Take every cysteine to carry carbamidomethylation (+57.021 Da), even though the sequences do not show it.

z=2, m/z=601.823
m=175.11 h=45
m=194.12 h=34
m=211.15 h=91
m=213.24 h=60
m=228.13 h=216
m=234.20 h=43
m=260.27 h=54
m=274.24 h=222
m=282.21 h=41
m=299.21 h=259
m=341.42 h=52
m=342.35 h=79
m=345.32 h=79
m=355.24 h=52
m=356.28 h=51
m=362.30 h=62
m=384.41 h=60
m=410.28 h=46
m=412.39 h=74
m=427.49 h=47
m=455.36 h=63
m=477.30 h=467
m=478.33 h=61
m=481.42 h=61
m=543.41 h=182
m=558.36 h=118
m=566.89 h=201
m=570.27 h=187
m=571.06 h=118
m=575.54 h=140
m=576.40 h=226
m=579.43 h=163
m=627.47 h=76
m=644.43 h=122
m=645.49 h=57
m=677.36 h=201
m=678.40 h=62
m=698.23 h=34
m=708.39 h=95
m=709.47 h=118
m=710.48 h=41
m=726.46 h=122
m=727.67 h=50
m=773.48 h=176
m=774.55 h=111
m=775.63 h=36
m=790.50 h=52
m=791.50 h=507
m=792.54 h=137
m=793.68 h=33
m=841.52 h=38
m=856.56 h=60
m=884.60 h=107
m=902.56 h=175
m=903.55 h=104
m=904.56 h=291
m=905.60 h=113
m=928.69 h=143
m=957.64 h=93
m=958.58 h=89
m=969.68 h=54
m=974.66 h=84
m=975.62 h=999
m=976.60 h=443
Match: VQALNTVN[Deamidated]QSK [98%]
Modified residues: deamidation on N8 | Molecular formula: C50H87N15O19 | Explained intensity: 63% | Bond coverage: 8 of 10 | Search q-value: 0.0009 | Protein: SH3 and PX domain-containing protein 2A (SH3PXD2A, Q5TCZ1)
Peak identities:
m=175.11 h=45 = ?
m=194.12 h=34 = ?
m=211.15 h=91 = b2-17
m=213.24 h=60 = ?
m=228.13 h=216 = b2
m=234.20 h=43 = y2
m=260.27 h=54 = ?
m=274.24 h=222 = ?
m=282.21 h=41 = b3-17
m=299.21 h=259 = b3
m=341.42 h=52 = ?
m=342.35 h=79 = ?
m=345.32 h=79 = y3-17
m=355.24 h=52 = ?
m=356.28 h=51 = ?
m=362.30 h=62 = y3
m=384.41 h=60 = a4
m=410.28 h=46 = ?
m=412.39 h=74 = b4
m=427.49 h=47 = ?
m=455.36 h=63 = ?
m=477.30 h=467 = y4
m=478.33 h=61 = y4 isotope
m=481.42 h=61 = ?
m=543.41 h=182 = ?
m=558.36 h=118 = y5-18
m=566.89 h=201 = ?
m=570.27 h=187 = ?
m=571.06 h=118 = ?
m=575.54 h=140 = ?
m=576.40 h=226 = y5
m=579.43 h=163 = ?
m=627.47 h=76 = b6
m=644.43 h=122 = ?
m=645.49 h=57 = ?
m=677.36 h=201 = y6
m=678.40 h=62 = y6 isotope
m=698.23 h=34 = ?
m=708.39 h=95 = b7-18
m=709.47 h=118 = b7-17
m=710.48 h=41 = b7-17 isotope
m=726.46 h=122 = b7
m=727.67 h=50 = ?
m=773.48 h=176 = y7-18
m=774.55 h=111 = y7-18 isotope
m=775.63 h=36 = ?
m=790.50 h=52 = ?
m=791.50 h=507 = y7
m=792.54 h=137 = y7 isotope
m=793.68 h=33 = ?
m=841.52 h=38 = b8
m=856.56 h=60 = ?
m=884.60 h=107 = ?
m=902.56 h=175 = ?
m=903.55 h=104 = ?
m=904.56 h=291 = y8
m=905.60 h=113 = y8 isotope
m=928.69 h=143 = ?
m=957.64 h=93 = ?
m=958.58 h=89 = ?
m=969.68 h=54 = b9
m=974.66 h=84 = ?
m=975.62 h=999 = y9
m=976.60 h=443 = y9 isotope

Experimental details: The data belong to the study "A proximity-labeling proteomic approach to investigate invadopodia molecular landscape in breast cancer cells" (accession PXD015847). The sample was sourced from Homo sapiens. Sample details: strain: MDA-MB-231; material: cells; extract: avidin pulldown of biotinylated proteins. The protease here was trypsin. Mass spectrometer: LTQ Orbitrap Velos. Low-resolution MS/MS; allow 0.5 m/z on fragment masses.